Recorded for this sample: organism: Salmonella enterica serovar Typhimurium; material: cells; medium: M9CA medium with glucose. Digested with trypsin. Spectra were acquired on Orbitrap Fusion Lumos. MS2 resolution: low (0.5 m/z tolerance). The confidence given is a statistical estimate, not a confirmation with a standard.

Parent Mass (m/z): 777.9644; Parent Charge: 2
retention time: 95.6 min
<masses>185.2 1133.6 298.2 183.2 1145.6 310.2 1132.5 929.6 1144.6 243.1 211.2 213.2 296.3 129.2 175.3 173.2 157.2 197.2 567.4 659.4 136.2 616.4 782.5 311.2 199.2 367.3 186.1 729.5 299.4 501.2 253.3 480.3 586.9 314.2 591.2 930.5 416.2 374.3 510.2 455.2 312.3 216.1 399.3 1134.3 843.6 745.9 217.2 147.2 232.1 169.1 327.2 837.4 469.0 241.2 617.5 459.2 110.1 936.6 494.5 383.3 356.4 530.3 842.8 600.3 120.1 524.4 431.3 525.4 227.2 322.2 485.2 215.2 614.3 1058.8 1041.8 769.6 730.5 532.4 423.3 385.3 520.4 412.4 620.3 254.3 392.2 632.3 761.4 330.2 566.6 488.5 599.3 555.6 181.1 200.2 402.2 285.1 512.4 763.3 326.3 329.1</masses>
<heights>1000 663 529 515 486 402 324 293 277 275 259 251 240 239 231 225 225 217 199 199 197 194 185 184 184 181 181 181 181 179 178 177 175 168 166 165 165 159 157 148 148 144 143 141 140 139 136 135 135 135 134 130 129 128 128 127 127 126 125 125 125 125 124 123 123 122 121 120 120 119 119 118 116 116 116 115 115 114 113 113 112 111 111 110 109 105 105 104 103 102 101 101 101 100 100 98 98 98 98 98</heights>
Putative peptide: IALLSQSLLELAQR
Match confidence: 99%
Chemical formula: C69H123N19O21
Calculated mass: 1553.9141 Da
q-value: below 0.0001
Neutral mass: 1553.914 Da
Ion assignments: 157.2 = a_2; 175.3 = y_1; 185.2 = b_2; 298.2 = b_3; 374.3 = y_3; 383.3 = a_4; 599.3 = y_5-NH3; 616.4 = y_5; 729.5 = y_6; 929.6 = y_8; 930.5 = y_8 isotope; 1144.6 = y_10